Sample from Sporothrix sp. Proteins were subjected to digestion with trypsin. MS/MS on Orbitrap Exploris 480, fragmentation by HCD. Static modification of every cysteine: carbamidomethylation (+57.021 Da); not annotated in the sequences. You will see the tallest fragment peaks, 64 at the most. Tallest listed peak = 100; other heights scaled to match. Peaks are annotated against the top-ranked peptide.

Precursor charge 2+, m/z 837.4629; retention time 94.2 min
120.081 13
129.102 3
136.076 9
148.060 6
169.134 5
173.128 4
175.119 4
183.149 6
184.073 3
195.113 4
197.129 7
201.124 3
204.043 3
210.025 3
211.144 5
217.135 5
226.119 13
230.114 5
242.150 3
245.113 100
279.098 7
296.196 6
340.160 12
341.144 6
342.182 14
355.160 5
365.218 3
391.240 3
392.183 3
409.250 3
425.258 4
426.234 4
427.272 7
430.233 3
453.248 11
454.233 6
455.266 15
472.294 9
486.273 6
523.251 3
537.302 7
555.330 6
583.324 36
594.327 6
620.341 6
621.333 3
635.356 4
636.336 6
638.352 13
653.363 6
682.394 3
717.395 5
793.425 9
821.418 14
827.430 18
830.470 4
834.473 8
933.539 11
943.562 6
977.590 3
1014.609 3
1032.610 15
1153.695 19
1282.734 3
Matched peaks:
* 175.119 = y1
* 717.395 = y6
* 830.470 = y7
* 943.562 = y8
* 1153.695 = y10
* 1282.734 = y11
* 279.098 = b2
* 392.183 = b3
* 136.076 = imm(Y)
Peptide: YDIEPILLNIVESR [0.90]
Calculated monoisotopic mass: 1672.9036 Da
Error: +4.6 ppm
Intensity explained: 11%
Protein: Endoplasmic reticulum-Golgi intermediate compartment protein (SEUCBS140593_006470, A0ABP0C5M4)
Position in protein: 325-338
Stretches of unproven order: Y1-D2, P5-I6, N9-S13